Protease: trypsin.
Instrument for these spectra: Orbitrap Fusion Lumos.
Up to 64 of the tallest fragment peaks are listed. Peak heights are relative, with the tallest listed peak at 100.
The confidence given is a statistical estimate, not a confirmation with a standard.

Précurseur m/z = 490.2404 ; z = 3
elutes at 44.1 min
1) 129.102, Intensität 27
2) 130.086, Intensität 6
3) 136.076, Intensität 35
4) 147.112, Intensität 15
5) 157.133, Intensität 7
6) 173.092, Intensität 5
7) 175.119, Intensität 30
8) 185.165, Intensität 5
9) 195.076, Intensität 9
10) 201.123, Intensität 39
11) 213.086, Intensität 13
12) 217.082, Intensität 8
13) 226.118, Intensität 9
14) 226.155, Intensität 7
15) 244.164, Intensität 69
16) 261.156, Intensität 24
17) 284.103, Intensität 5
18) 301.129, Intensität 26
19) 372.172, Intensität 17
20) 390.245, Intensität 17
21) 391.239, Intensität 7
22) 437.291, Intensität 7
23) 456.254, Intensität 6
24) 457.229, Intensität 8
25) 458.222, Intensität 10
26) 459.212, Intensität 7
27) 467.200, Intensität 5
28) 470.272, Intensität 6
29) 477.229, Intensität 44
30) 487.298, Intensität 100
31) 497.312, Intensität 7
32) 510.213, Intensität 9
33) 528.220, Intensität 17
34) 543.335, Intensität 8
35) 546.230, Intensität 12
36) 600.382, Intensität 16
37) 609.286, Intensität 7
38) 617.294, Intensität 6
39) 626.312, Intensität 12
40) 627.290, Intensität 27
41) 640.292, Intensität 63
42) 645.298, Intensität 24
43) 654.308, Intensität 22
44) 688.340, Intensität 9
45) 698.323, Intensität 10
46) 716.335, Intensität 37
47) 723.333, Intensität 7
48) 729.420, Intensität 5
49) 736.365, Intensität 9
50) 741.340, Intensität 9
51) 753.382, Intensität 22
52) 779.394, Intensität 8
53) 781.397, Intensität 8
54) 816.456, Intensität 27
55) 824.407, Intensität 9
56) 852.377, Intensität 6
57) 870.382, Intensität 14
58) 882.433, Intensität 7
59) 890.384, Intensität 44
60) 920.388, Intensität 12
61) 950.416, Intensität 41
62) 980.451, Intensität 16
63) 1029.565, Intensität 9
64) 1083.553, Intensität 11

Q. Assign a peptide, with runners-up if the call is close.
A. {"YHASSVALYSENK": "99%"}

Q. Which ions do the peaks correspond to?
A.
- y1, 147.11
- y2, 261.16
- y4, 477.23
- y5, 640.29
- y6, 753.38
- y7, 824.41
- b2, 301.13
- b5, 546.23
- b6, 645.30
- b7, 716.34
- y1-H2O, 129.10
- y1-NH3, 130.09
- b5-H2O, 528.22
- b6-H2O, 627.29
- b7-H2O, 698.32
- a7, 688.34
- imm Y, 136.08

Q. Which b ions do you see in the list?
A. b2, b5, b6 and b7.